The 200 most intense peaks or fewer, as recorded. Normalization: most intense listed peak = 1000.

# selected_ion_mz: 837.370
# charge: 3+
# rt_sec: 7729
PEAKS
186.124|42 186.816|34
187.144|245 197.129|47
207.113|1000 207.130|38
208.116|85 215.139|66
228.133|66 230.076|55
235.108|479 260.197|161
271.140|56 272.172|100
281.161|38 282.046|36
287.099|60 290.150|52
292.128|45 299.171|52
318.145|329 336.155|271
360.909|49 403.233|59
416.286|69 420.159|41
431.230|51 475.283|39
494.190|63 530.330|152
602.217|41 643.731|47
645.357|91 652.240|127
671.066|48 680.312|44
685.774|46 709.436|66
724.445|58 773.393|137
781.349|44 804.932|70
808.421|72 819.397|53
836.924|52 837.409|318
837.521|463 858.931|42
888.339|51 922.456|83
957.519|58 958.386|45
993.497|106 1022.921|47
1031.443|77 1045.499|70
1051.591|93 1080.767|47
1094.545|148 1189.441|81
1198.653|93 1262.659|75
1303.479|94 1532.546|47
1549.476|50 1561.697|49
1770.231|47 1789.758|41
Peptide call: SFTIGDNVDSDNITANYDNGVLK with a calcium ion in place of two protons (+37.947 Da) (unlocalised) (90%)
Organism: Chlorobaculum tepidum
Neutral mass: 2509.088 Da
Assigned peaks:
m/z 207.113: a2
m/z 235.108: b2
m/z 318.145: b3-H2O
m/z 336.155: b3
m/z 187.144: int TI-CO
m/z 260.197: y2
m/z 530.330: y5
m/z 1094.545: y10
m/z 993.497: y9
m/z 1303.479: b12
m/z 645.357: y6
m/z 208.116: a2 isotope
m/z 922.456: y8
m/z 1189.441: b11
m/z 1031.443: y19++
m/z 808.421: y7
m/z 416.286: y4
m/z 215.139: int TI
m/z 228.133: int NI
m/z 287.099: int GDN
m/z 271.140: int NGV
m/z 230.076: int DN
m/z 431.230: b4-H2O
m/z 1561.697: y14
m/z 197.129: int TI-H2O
m/z 1022.921: y19-NH3++
m/z 781.349: y14++

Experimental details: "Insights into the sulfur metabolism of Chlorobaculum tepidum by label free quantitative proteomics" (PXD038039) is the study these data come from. Source organism: Chlorobaculum tepidum TLS. Experimental condition: material: whole cell lysate; time: 40 hours post incubation. Digestion: trypsin. Ion dissociation was performed by HCD.